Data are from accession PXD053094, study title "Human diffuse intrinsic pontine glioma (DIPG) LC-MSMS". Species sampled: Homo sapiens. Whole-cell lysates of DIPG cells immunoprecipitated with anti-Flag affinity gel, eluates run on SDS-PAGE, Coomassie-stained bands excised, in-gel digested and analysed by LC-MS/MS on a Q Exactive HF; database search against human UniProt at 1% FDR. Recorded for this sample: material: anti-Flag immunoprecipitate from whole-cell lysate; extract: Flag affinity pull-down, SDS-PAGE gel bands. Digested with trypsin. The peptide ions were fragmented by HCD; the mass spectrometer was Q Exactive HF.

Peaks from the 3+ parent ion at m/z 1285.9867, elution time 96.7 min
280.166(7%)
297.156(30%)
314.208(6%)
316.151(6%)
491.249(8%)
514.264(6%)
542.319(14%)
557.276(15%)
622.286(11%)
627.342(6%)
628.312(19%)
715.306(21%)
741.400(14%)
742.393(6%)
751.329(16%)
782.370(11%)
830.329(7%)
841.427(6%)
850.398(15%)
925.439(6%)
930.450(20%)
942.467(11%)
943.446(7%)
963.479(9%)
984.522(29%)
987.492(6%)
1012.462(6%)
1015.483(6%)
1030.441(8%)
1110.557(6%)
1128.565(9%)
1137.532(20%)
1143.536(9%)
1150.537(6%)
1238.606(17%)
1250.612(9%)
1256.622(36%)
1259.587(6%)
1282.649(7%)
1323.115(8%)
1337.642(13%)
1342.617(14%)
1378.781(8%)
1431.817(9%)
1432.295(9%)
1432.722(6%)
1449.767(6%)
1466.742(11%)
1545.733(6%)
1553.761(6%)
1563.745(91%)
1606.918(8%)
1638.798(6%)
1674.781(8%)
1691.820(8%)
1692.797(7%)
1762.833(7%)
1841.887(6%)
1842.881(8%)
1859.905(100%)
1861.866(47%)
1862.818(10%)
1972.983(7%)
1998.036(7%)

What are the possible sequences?
1) IISLDPSDC[Propionamide]LQPLSMQALPAQPESLC[Propionamide]IVEMGGTEK - 90%

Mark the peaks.
297.156 is int. PAQ | 314.208 is b3 | 316.151 is int. SLD | 491.249 is y5 | 542.319 is b5 | 557.276 is int. PLSMQ | 622.286 is y6 | 628.312 is int. PLSMQA | 715.306 is int. PSDC[Propionamide]LQ | 751.329 is y7 | 782.370 is y14^2+ | 841.427 is b8 | 850.398 is y8 | 930.450 is y17^2+ | 963.479 is y9 | 1015.483 is b9 | 1110.557 is b10-18 | 1128.565 is b10 | 1137.532 is y10 | 1143.536 is y21-17^2+ | 1238.606 is b11-18 | 1250.612 is y11 | 1256.622 is b11 | 1337.642 is y12 | 1466.742 is b13 | 1545.733 is y14-18 | 1563.745 is y14 | 1674.781 is y15-17 | 1691.820 is y15 | 1762.833 is y16 | 1841.887 is y17-18 | 1842.881 is y17-17 | 1859.905 is y17 | 1972.983 is y18

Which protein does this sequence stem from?
Splicing factor 3B subunit 3 (SF3B3, Q15393), residues 616 to 650.

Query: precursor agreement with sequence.
Expected m/z 1285.9678; deviation +14.7 ppm.